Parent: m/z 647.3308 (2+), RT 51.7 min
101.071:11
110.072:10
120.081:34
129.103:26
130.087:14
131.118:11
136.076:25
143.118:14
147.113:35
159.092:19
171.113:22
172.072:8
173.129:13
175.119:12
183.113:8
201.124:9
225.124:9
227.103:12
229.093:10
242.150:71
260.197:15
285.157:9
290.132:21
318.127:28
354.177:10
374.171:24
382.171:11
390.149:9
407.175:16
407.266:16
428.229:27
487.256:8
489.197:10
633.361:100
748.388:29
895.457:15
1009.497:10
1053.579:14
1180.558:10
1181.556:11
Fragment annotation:
y1	147.113
y2	260.197
y3	407.266
y5	633.361
y6	748.388
y7	895.457
y8	1009.497
y10	1180.558
b2	171.113
b3	285.157
y1-H2O	129.103
y1-NH3	130.087
b4-NH3	382.171
a2	143.118
int. GN	172.072
int. PE	227.103
int. NN	229.093
int. PEF	374.171
int. PEFI	487.256
int. FDPE	489.197
imm F	120.081
y10 iso1	1181.556
Top hit: LGNNFDPEFIK
Probability correct: 99%
Modified residues: none; Calculated monoisotopic mass: 1292.6401 Da; Error: +5.4 ppm; Bonds covered: 9 of 10; Peptide ends: one end was not made by the enzyme; Order not shown by the fragments: P7-E8

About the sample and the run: Source organism: Actinia fragacea. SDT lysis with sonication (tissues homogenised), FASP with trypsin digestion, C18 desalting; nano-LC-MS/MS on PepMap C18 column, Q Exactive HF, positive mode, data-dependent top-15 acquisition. Sample conditions: extract: SDT buffer protein extract, trypsin digest. Peptides were generated by digestion with trypsin. Data were collected with HCD fragmentation on Q Exactive HF.